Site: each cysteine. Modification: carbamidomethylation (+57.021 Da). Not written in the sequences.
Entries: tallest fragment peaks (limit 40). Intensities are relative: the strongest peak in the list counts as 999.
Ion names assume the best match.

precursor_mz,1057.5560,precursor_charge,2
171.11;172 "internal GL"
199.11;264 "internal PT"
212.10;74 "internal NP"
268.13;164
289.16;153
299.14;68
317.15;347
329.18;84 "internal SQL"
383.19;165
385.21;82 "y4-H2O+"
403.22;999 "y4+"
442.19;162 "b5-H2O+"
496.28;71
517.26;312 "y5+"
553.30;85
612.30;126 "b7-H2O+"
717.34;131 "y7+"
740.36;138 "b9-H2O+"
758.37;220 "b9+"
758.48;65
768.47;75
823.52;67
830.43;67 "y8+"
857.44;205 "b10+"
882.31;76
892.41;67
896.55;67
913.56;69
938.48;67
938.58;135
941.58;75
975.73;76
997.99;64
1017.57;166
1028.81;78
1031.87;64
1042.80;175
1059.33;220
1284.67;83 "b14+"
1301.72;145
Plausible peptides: {"ASN[Deamidated]SVGLGAVVSQLLAENPTSV": "80%", "something else": "20%"}
Measured neutral mass: 2113.097 Da

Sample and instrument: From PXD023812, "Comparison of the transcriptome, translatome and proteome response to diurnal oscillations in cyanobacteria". Organism: Synechocystis sp. PCC 6803 substr. GT-I. Conditions of this sample: strain: PCC 6803 substrain GT-I; material: cells; medium: BG-11; setting: turbidostat photobioreactor, artificial day-night light regime, 7% CO2. enzyme=trypsin. Tandem mass spectra were obtained on Q Exactive HF by means of HCD fragmentation.